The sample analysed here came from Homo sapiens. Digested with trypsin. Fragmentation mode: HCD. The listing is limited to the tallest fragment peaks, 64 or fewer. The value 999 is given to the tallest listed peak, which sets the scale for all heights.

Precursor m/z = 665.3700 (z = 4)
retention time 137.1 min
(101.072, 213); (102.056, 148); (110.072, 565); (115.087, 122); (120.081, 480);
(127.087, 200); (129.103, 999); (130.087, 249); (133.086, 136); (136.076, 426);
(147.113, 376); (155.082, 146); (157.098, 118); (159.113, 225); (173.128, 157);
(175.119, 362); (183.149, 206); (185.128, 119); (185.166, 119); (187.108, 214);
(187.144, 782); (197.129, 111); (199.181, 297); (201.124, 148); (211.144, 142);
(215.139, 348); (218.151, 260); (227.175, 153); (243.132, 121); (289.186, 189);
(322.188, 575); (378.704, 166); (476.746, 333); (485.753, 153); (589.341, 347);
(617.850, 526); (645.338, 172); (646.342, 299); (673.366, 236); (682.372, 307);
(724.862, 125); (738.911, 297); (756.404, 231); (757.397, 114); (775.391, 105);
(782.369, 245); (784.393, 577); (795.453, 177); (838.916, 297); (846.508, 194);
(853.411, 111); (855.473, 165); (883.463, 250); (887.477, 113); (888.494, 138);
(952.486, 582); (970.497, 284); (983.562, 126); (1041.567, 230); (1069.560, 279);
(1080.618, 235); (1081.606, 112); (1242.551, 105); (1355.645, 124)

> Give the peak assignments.
| m/z | ion |
|---|---|
| 129.10 | y1-H2O |
| 952.49 | b9-H2O |
| 784.39 | b7 |
| 110.07 | imm(H) |
| 617.85 | y13++ |
| 147.11 | y1 |
| 215.14 | internal LE-CO |
| 589.34 | y12++ |
| 476.75 | b9-H2O++ |
| 682.37 | y14++ |
| 199.18 | internal LL-CO |
| 738.91 | y15++ |
| 970.50 | b9 |
| 1069.56 | b10 |
| 218.15 | y2 |
| 883.46 | b8 |
| 130.09 | y1-NH3 |
| 673.37 | y14-H2O++ |
| 1080.62 | y11 |
| 756.40 | a7 |
| 1041.57 | a10 |
| 159.11 | internal VS-CO |
| 187.11 | internal VS |
| 183.15 | internal PL-CO |
| 127.09 | internal GP-CO |
| 846.51 | y9 |
| 289.19 | y3 |
| 795.45 | y16++ |
| 855.47 | a8 |
| 485.75 | b9++ |
| 227.18 | internal LL |
| 201.12 | y2-NH3 |
| 102.06 | imm(E) |
| 155.08 | internal GP |
| 211.14 | internal PL |
| 888.49 | y18++ |
| 983.56 | y10 |
| 243.13 | internal LE |
| 185.13 | internal AL |

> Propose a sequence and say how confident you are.
NSDRTPLVSVLLEGPPHSGKTALAAK 99%

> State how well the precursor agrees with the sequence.
With a calculated m/z of 665.3698, the error comes to +0.3 ppm.

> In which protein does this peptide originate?
Vesicle-fusing ATPase (NSF, P46459), residues 530 to 555.

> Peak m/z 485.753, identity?
m/z 485.753 represents b9++, namely the first 9 residues (NSDRTPLVS), charge 2+.

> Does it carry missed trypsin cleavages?
Uncut after R4 and K20; total 2.